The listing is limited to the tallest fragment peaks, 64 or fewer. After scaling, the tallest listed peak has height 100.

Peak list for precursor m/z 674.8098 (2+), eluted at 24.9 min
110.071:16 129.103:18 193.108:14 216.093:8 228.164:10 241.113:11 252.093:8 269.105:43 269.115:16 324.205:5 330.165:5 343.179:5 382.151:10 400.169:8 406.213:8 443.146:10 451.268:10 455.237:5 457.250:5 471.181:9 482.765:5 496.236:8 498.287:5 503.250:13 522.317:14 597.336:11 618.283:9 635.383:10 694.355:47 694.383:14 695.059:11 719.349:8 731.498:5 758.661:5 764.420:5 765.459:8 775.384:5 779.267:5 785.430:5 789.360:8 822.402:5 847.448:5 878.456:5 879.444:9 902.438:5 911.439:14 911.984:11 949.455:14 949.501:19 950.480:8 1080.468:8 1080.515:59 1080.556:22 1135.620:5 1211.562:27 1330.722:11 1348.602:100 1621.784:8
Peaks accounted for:
y4: 503.250
y5 +D: 618.283
y8 +AFI: 949.455
y9 +M: 1080.515
y10 +M: 1211.562
b2 +HM: 269.105
b4 +MA: 471.181
a2: 241.113
precursor: 1348.602
imm H: 110.071
Best candidate: HMMAFIDQEAR
Probability correct: 99%
Not ruled out: none found
Error: -1.0 ppm; Explained intensity: 39%; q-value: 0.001; Protein match: Uncharacterized protein (T265_11328, A0A074ZXV3); Protein positions: 14-24; Stretches of unproven order: F5-I6, Q8-R11

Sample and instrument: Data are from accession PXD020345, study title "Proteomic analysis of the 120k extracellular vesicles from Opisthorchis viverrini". Origin (species): Opisthorchis viverrini. Experimental condition: material: 120k extracellular vesicles from adult worm excretory/secretory products; medium: RPMI 1640 with 1% glucose; extract: surface peptides (trypsin shaving). Protein digestion was performed with trypsin. Data acquired on TripleTOF 6600.